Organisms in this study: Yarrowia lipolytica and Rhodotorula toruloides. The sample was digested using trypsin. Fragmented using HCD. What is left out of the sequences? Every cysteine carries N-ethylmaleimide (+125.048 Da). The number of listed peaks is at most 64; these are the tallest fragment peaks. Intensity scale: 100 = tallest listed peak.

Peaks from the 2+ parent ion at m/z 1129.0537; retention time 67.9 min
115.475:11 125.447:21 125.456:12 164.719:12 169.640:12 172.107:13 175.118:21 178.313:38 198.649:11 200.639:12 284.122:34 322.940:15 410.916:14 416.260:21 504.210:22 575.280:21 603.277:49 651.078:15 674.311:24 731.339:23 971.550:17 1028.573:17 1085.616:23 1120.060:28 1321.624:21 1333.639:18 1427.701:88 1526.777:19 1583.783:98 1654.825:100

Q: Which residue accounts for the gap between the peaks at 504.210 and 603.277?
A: For a gap of 99.067, the match is valine (V), with residue mass 99.068.

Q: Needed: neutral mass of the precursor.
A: Computed: 2256.093 Da. Method: (m/z − 1.00728) × 2.

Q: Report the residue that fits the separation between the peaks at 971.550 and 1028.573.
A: The interval measures 57.023 and matches glycine (G), residue mass 57.021.

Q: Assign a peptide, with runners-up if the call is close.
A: PGEYGVAGVCNGGGGASAIVIQR, 0.99

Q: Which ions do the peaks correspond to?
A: y17+ (1654.825) | y16+ (1583.783) | y14+ (1427.701) | b6+ (603.277) | b3+ (284.122) | parent-H2O++ (1120.060) | b7+ (674.311) | b8+ (731.339) | y12+ (1085.616) | b5+ (504.210) | y1+ (175.118) | a6+ (575.280) | y3+ (416.260) | y15+ (1526.777) | y11+ (1028.573) | y10+ (971.550)

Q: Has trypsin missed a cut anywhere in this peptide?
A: There are none.

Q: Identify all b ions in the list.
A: b3, b5, b6, b7 and b8.

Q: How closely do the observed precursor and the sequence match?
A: Theoretical m/z = 1129.0551, thus error = -1.3 ppm.